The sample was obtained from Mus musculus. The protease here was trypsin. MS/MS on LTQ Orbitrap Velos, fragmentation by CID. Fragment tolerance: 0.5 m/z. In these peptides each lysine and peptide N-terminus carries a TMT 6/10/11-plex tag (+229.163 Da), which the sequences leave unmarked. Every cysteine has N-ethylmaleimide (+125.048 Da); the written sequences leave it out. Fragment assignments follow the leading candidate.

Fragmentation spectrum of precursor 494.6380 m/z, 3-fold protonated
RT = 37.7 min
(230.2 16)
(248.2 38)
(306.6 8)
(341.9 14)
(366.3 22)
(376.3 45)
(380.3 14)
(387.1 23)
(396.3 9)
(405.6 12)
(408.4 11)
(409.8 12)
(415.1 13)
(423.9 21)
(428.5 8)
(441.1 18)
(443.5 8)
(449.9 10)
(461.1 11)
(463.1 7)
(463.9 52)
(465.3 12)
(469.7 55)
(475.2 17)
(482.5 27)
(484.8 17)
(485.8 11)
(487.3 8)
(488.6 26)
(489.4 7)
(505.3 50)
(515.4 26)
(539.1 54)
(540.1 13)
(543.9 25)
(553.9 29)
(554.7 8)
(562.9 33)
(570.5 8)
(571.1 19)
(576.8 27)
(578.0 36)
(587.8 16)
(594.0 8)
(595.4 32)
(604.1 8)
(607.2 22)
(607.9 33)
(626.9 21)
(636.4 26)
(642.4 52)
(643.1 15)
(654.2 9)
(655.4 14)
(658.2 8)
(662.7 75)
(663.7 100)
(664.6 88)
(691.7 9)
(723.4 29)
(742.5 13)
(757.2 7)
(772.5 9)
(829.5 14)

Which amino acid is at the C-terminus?
That is lysine (K).

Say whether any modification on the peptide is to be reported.
No, nothing to report.

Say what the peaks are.
376.3 (y1 +K); 505.3 (y2 +E); 636.4 (y3 +M); 723.4 (y4 +S); 306.6 (b3^2 +RLI); 380.3 (b4^2 +F); 423.9 (b5^2 +S); 489.4 (b6^2 +M); 553.9 (b7^2 +E); 487.3 (y2-H2O)

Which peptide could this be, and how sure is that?
RLIFSMEK
Conf.: near certain, 99%

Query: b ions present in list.
b3, b4, b5, b6 and b7.